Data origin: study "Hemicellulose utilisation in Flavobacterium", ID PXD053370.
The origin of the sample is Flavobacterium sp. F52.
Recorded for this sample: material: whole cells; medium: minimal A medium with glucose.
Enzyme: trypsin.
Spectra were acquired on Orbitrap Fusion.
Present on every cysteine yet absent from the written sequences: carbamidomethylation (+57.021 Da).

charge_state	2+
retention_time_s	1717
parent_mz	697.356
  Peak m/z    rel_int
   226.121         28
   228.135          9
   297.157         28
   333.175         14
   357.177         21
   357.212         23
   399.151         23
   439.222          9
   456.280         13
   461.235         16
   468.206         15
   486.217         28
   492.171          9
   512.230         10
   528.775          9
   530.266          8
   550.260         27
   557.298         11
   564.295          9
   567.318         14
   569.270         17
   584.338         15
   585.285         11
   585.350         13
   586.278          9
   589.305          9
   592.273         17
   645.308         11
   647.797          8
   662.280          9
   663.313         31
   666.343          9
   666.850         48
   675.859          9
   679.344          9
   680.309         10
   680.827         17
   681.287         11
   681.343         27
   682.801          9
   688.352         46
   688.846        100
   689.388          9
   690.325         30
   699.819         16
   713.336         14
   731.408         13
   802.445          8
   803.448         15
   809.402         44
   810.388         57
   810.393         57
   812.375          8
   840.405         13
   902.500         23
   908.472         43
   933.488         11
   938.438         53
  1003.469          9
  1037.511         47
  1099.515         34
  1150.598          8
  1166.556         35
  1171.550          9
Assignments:
m/z 333.175: y3 +GEK
m/z 461.235: y4 +Q
m/z 592.273: y5 +M
m/z 663.313: y6 +A
m/z 810.388: y7 +F
m/z 938.438: y8 +Q
m/z 1037.511: y9 +V
m/z 1150.598: y10 +L
m/z 357.212: b3 +KDL
m/z 456.280: b4 +V
m/z 584.338: b5 +Q
m/z 731.408: b6 +F
m/z 802.445: b7 +A
m/z 933.488: b8 +M
m/z 645.308: y6-H2O
m/z 226.121: b2-H2O
m/z 567.318: b5-NH3
m/z 688.352: prec-H2O 2+
m/z 688.846: prec-NH3 2+
Hits: {"KDLVQFAMQGEK": "firm, 99%"}
Intensity explained: 40% | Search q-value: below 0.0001 | Protein match: Homoserine kinase (thrB, A0A444VUK1) | Location: 119-130 | Observed mass: 1392.697 Da | Residues whose order the peaks leave open: K1-D2, G10-K12
Probable second peptide in the scan: QVEEVFEKEEK (2+, m/z 697.34): b2 228.135, b3 357.177, b4 486.217, b5 585.285, y6 809.402, y7 908.472, y9 1166.556